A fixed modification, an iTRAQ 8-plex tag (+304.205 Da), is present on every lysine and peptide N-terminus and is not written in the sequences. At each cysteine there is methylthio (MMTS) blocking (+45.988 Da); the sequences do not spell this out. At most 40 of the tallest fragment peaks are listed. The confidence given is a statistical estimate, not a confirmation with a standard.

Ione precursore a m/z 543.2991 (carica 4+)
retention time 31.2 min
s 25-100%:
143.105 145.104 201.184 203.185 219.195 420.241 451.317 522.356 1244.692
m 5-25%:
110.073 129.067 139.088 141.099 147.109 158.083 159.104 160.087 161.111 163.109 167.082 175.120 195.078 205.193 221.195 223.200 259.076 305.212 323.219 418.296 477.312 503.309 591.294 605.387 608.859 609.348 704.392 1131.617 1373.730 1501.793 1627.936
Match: DNGIRPSSLEQM[Oxidation]AK
ID confidence: 99%
Elemental formula: C77[13C]14H156N26[15N]2O30S
Calculated mass: 2169.1673 Da
Share of listed intensity explained: 35%
Bond coverage: 9 of 13
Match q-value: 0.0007
Protein: Trifunctional enzyme subunit beta, mitochondrial (HADHB, P55084)
Location: 278-291
Residues whose order the peaks leave open: N2-G3, R5-S8
Fragment annotation: [(305.212, "intact tag"), (420.241, "b1"), (451.317, "y1"), (522.356, "y2"), (591.294, "b3"), (704.392, "b4"), (1131.617, "b8"), (1244.692, "b9"), (1373.730, "b10"), (1501.793, "b11")]

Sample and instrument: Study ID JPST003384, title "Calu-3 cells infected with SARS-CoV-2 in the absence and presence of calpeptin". Organism of origin: Homo sapiens. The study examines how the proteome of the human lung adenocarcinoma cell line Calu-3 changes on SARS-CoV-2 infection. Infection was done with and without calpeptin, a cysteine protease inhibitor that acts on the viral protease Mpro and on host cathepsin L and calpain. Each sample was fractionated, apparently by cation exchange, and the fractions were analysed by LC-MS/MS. Recorded for this sample: strain: Calu-3; material: cells. Proteins were cut into peptides with trypsin. The spectra were recorded on TripleTOF 5600.